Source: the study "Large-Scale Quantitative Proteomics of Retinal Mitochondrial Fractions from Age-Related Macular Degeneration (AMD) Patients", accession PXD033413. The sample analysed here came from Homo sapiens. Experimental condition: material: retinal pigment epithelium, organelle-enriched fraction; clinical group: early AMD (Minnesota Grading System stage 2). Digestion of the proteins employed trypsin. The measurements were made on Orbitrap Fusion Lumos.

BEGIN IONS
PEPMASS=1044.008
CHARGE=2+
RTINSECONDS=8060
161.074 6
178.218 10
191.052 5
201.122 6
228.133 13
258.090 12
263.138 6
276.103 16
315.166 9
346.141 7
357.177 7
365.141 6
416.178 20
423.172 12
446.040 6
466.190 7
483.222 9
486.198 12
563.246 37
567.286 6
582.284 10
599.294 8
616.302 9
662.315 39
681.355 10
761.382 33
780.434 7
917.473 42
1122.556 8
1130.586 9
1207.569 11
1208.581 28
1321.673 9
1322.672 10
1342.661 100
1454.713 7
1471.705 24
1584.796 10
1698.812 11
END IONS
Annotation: 1342.661 = y13, 917.473 = y9, 662.315 = y6, 563.246 = y5, 761.382 = y7, 1471.705 = y14, 416.178 = y4, 276.103 = b3, 228.133 = internal LN, 486.198 = b5-NH3, 258.090 = b3-H2O, 1584.796 = y15, 1130.586 = y11, 483.222 = internal PDNVG, 315.166 = internal SLN, 357.177 = internal NLE, 161.074 = a2, 201.122 = internal SL
Interpretation: GMSLNLEPDNVGVVVFGN[-17.0265]DK - leaning, 70%